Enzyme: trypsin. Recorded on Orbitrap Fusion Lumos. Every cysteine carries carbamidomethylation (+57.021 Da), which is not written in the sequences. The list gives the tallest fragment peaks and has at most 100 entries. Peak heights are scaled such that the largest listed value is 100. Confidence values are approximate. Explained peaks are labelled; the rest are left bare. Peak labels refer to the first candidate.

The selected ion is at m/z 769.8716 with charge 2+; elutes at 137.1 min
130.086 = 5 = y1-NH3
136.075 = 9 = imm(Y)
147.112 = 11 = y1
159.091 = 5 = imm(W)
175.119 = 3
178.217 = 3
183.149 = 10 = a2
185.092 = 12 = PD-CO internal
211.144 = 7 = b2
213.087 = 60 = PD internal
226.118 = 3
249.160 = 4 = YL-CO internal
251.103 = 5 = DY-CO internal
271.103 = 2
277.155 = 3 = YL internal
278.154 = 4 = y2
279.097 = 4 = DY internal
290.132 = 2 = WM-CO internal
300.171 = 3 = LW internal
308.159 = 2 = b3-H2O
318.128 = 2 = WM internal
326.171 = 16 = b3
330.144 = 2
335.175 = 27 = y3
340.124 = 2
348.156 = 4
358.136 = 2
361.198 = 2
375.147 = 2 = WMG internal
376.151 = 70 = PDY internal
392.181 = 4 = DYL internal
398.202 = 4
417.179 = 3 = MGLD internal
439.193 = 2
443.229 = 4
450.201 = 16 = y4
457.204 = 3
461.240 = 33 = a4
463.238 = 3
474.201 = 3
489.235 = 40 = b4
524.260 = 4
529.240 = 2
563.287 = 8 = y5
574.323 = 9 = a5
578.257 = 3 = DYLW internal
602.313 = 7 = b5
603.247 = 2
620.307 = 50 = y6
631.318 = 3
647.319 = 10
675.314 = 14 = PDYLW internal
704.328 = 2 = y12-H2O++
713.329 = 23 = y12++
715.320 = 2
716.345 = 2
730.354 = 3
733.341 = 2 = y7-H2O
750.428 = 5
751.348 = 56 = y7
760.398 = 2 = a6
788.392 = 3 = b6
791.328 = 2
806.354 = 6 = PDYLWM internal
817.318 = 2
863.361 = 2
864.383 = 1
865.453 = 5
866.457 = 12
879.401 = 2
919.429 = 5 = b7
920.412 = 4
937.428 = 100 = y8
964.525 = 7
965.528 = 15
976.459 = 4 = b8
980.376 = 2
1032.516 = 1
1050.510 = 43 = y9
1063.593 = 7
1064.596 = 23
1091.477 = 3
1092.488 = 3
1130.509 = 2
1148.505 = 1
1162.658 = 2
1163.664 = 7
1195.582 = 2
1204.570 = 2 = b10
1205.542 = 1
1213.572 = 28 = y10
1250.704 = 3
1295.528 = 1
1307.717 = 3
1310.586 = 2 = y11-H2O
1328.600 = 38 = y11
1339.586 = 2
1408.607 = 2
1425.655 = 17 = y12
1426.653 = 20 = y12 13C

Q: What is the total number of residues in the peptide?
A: 13 residues.

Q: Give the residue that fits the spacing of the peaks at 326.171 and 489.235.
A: Between the peaks lies a gap of 163.064, matching tyrosine (Y), for which the residue mass is 163.063.

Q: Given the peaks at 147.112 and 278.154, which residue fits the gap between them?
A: A difference of 131.042 is observed; it matches methionine (M), residue mass 131.040.

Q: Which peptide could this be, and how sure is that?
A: IPDYLWMGLDGMK (0.99)
Looks chimeric with: GSSGSVVVDLLYWR/2 at m/z 769.40, with y1 175.119, y2 361.198, y3 524.260, y5 750.428, y6 865.453, y7 964.525, y8 1063.593, y9 1162.658